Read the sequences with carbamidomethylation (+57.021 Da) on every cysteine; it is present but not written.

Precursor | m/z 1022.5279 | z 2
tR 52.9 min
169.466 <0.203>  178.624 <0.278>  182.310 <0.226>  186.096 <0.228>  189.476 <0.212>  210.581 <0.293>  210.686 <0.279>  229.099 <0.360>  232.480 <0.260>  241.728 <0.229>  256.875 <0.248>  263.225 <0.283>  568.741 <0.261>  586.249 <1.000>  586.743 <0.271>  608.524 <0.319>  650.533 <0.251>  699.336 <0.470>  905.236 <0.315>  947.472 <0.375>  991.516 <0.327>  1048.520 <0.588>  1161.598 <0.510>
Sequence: [Delta:H(2)C(2)]-AMLEDIAILTGGTVISEER (prob. 0.40)
Marked peaks: b2+ at 229.099; b5+ at 586.249; b6+ at 699.336; y9+ at 947.472; y10+ at 1048.520; y11+ at 1161.598

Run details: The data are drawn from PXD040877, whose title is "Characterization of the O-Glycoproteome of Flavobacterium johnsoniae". Derived from Flavobacterium johnsoniae UW101. Protein cleavage by trypsin. The measurements were made on Orbitrap Fusion Lumos.